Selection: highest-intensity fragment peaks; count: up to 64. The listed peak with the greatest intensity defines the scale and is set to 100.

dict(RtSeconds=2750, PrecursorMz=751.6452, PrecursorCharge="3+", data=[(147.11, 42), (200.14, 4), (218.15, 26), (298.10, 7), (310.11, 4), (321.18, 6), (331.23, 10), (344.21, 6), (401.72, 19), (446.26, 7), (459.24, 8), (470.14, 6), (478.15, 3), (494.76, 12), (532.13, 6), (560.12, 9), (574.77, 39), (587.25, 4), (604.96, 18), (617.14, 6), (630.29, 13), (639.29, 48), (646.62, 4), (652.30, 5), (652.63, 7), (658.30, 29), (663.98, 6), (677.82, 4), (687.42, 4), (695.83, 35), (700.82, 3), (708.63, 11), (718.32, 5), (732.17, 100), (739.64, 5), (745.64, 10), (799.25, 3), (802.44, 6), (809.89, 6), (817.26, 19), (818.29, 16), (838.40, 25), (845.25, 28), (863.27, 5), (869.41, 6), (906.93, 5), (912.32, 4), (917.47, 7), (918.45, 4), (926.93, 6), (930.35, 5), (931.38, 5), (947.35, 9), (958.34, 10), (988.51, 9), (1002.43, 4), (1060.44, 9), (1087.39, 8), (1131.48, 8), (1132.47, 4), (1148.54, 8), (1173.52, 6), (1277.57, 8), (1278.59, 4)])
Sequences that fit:
  EC[Carbamidomethyl]C[Trioxidation]HGDLLEC[Carbamidomethyl]ADDRAELAK (0.90)
Mods: carbamidomethylation on C2, trioxidation on C3 and carbamidomethylation on C10
Error: -0.3 ppm
Share of listed intensity explained: 71%
Precursor neutral mass: 2251.914 Da
Stretches of unproven order: C2-C3, D6-L7, R14-E16
Interpreted peaks: {"147.11": "y1", "200.14": "y2-H2O", "218.15": "y2", "331.23": "y3", "344.21": "y6++", "401.72": "y7++", "459.24": "y8++", "494.76": "y9++", "560.12": "b4-H2O", "574.77": "y10++", "604.96": "y16+++", "617.14": "b5-H2O", "630.29": "y11-H2O++", "639.29": "y11++", "687.42": "y6", "695.83": "y12++", "708.63": "y18+++", "732.17": "b6-H2O", "745.64": "prec-H2O+++", "802.44": "y7", "809.89": "y14++", "838.40": "y15++", "845.25": "b7-H2O", "863.27": "b7", "906.93": "y16++", "917.47": "y8", "958.34": "b8-H2O", "988.51": "y9", "1087.39": "b9-H2O", "1148.54": "y10", "1277.57": "y11"}

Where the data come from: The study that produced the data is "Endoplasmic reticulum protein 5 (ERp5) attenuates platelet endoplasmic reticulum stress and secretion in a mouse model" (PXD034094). Species: Mus musculus. Recorded for this sample: genotype: wild type; material: platelet releasate; treatment: thrombin 0.5 U/ml; time: 5 min; sex: male. Proteins were cut into peptides with trypsin. Spectra were recorded on Q Exactive HF using HCD fragmentation.